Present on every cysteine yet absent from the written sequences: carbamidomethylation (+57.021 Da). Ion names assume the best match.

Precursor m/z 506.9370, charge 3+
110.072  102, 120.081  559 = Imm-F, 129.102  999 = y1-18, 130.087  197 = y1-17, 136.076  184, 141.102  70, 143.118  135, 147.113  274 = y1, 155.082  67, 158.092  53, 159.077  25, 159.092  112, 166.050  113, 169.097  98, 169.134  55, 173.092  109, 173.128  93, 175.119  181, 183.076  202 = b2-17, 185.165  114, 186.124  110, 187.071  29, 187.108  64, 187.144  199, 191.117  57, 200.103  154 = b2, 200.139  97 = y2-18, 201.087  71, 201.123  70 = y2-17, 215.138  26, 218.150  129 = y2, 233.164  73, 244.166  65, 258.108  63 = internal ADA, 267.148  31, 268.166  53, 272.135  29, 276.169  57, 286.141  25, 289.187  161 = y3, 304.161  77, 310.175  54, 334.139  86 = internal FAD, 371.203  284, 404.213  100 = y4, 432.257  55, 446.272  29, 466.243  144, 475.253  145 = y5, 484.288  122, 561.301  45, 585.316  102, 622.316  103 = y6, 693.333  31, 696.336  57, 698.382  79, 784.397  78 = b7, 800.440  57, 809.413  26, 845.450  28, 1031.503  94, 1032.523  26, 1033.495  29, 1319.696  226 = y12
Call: AQGLREEIFADAAK
Confidence: very high
Other contenders: none in contention
Precursor mass error: +3.5 ppm
Cleavages seen: 8 of 13
Precursor neutral mass: 1517.789 Da

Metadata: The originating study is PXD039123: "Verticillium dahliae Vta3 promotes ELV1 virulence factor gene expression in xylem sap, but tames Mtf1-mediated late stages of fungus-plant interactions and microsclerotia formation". Sample source (organism): Verticillium dahliae JR2. Digest: trypsin. Instrument used: Q Exactive HF. Multiply charged fragments may be listed at their singly charged m/z, since the data were charge-deconvoluted.